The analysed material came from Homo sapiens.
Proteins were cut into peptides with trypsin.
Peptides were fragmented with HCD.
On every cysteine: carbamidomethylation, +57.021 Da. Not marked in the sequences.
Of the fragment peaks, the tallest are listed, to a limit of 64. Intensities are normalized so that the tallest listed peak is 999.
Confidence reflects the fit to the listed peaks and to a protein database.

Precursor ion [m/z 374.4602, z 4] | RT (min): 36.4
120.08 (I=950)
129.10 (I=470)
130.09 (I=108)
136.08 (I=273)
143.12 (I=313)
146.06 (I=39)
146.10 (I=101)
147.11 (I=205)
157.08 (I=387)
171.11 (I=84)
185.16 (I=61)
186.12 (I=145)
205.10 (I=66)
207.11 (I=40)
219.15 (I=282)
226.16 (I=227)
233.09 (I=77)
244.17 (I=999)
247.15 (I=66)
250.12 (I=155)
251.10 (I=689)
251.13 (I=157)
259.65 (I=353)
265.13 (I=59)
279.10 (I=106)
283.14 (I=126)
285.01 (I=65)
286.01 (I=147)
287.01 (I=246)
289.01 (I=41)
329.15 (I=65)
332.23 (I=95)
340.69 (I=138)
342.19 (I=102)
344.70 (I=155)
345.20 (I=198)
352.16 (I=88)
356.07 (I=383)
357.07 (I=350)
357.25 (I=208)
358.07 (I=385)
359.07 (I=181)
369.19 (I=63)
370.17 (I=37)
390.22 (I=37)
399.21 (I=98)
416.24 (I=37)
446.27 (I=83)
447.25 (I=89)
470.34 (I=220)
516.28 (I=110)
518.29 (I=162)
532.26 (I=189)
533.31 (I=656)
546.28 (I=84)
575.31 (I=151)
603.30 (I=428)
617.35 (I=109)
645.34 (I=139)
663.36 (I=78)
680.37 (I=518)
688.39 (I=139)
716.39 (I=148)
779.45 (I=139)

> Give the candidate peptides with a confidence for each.
ANRGFGIVFSNGKK [99%]

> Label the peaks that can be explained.
120.08 -> imm. F; 129.10 -> y1-H2O; 130.09 -> y1-NH3; 147.11 -> y1; 265.13 -> b5-NH3 2+; 332.23 -> y3; 340.69 -> y6 2+; 342.19 -> b3; 390.22 -> y7 2+; 399.21 -> b4; 446.27 -> y4; 516.28 -> y5-NH3; 518.29 -> a5; 533.31 -> y5; 546.28 -> b5; 575.31 -> a6; 603.30 -> b6; 680.37 -> y6; 688.39 -> a7; 716.39 -> b7; 779.45 -> y7